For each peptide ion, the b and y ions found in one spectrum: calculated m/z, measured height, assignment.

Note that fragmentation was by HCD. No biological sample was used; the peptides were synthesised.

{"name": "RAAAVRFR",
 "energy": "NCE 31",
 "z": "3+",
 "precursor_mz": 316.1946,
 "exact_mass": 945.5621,
 "peaks": [[161.597, 2, "y2++"], [175.119, 60, "y1"], [228.146, 16, "b2"], [239.648, 5, "y3++"], [289.182, 5, "y4++"], [299.183, 50, "b3"], [313.198, 29, "b6++"], [322.187, 46, "y2"], [324.701, 8, "y5++"], [360.219, 36, "y6++"], [370.220, 94, "b4"], [386.732, 5, "b7++"], [395.738, 100, "y7++"], [469.288, 17, "b5"], [790.468, 5, "y7"]]}

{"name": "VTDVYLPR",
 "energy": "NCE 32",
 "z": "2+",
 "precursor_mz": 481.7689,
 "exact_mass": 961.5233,
 "peaks": [[175.119, 7, "y1"], [201.123, 23, "b2"], [272.172, 16, "y2"], [316.150, 20, "b3"], [385.256, 16, "y3"], [415.219, 2, "b4"], [548.319, 66, "y4"], [647.388, 48, "y5"], [762.414, 100, "y6"], [863.462, 49, "y7"]]}

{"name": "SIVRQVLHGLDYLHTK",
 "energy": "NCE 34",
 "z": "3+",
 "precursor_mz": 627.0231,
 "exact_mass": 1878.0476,
 "peaks": [[147.113, 30, "y1"], [201.123, 22, "b2"], [248.160, 34, "y2"], [292.679, 5, "b5++"], [300.192, 4, "b3"], [385.219, 19, "y3"], [456.293, 7, "b4"], [467.285, 27, "b8++"], [495.796, 34, "b9++"], [498.303, 5, "y4"], [542.283, 24, "y9++"], [552.338, 11, "b10++"], [584.352, 17, "b5"], [609.851, 79, "b11++"], [661.367, 13, "y5"], [683.420, 38, "b6"], [691.383, 45, "b12++"], [747.925, 32, "b13++"], [776.394, 12, "y6"], [796.504, 100, "b7"], [816.454, 6, "b14++"], [889.478, 9, "y7"], [946.499, 31, "y8"], [1083.558, 17, "y9"], [1494.843, 6, "b13"]]}

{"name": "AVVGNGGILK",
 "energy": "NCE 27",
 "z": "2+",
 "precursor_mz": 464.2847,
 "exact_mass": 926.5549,
 "peaks": [[147.113, 7, "y1"], [171.113, 37, "b2"], [244.166, 4, "y5++"], [260.197, 3, "y2"], [270.181, 4, "b3"], [301.187, 5, "y6++"], [379.232, 16, "y8++"], [428.766, 1, "y9++"], [487.324, 4, "y5"], [601.367, 9, "y6"], [658.388, 60, "y7"], [757.457, 100, "y8"]]}